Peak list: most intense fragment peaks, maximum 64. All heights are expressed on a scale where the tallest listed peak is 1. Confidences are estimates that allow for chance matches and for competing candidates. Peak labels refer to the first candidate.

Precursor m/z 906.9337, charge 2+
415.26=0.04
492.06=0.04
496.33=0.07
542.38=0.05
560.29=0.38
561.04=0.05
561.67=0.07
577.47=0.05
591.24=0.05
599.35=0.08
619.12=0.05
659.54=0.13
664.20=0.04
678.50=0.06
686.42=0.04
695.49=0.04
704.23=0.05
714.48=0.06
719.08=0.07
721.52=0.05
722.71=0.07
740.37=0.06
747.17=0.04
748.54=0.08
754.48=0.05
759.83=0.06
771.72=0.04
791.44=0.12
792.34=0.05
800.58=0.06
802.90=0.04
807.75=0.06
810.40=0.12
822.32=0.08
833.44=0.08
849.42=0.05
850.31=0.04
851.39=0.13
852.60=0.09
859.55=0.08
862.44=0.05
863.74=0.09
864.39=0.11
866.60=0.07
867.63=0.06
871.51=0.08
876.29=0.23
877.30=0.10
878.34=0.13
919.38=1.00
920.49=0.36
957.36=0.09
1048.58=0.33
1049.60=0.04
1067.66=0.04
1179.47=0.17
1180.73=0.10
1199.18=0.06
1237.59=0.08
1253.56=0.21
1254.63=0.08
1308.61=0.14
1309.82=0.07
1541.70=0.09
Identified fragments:
m/z 560.29: y5
m/z 659.54: y6
m/z 822.32: y7
m/z 919.38: y8
m/z 1048.58: y9
m/z 1179.47: y10
m/z 1308.61: y11
m/z 740.37: y12++
m/z 878.34: y14++
m/z 1253.56: b10
m/z 1541.70: b13
m/z 542.38: y5-H2O
m/z 748.54: b6-NH3
m/z 876.29: b7-H2O
m/z 877.30: b7-H2O iso1
m/z 920.49: y8 iso1
m/z 1049.60: y9 iso1
m/z 1254.63: b10 iso1
Match: GLYK[+43.0058]EMEPYVSSNPR (confidence 0.75) / [+43.0058]-GLYKEMEPYVSSNPR (confidence 0.10)
Positional isomers that this scan does not fully resolve.
Precursor neutral mass: 1811.853 Da

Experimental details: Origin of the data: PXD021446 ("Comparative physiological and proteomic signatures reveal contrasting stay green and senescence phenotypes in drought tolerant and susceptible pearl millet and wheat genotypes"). Species listed for the study: Triticum aestivum and [Pennisetum] glaucum subsp. monodii. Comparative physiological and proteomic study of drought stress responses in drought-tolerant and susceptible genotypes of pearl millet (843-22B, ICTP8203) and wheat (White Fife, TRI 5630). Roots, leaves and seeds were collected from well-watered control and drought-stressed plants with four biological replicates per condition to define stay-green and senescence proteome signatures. Conditions of this sample: extract: total protein, SDS-PAGE pre-fractionated, in-gel tryptic digest. Proteolysis: trypsin. Instrument used: LTQ Orbitrap Elite. Fragmentation used: CID. Fragments were measured at unit resolution, so match them within 0.5 m/z.